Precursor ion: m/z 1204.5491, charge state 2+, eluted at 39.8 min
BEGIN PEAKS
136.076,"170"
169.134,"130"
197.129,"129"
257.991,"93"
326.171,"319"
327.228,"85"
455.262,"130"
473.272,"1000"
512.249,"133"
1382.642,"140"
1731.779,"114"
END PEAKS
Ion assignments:
ion	m/z
y4	473.272
y12	1382.642
y14	1731.779
y4-18	455.262
int(PV-28)	169.134
int(PV)	197.129
int(PVE)	326.171
int(PVEW)	512.249
Y immonium	136.076
Peptide candidates:
1. STYPVEWYYSDTNESIPTQK (60%)
2. another sequence or form (40%)
Measured neutral mass: 2407.084 Da

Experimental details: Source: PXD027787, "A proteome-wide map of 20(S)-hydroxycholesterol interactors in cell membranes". The sample is from Mus musculus. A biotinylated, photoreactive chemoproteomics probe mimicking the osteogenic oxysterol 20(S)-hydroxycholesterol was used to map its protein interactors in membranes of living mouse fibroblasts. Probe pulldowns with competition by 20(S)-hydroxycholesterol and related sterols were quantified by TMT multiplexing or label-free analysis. The sample: strain: NIH3T3; material: cell lysate; extract: biotinylated 20(S)-hydroxycholesterol probe pulldown. Protease: trypsin. Precursors were fragmented using HCD.